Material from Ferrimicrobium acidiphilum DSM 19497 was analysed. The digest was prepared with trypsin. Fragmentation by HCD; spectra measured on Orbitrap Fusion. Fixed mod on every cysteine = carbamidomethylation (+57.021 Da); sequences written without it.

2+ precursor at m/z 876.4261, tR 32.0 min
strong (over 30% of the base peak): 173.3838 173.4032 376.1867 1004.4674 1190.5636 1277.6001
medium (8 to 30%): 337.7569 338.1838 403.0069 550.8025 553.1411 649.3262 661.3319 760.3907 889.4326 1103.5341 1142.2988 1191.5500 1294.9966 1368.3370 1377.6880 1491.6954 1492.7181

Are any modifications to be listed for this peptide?
Yes - deamidation on N8 and deamidation on Q9.

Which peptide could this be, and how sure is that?
* IFDVSSVN(deam)Q(deam)VGSDQVR | 99%

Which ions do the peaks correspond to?
1004.4674 -> y9 | 1277.6001 -> y12 | 376.1867 -> b3 | 1190.5636 -> y11 | 1103.5341 -> y10 | 1491.6954 -> y14 | 760.3907 -> y7 | 661.3319 -> y6 | 889.4326 -> y8 | 649.3262 -> b6

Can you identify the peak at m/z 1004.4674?
The peak at m/z 1004.4674 is y9: the last 9 residues (NQVGSDQVR), charge 1+.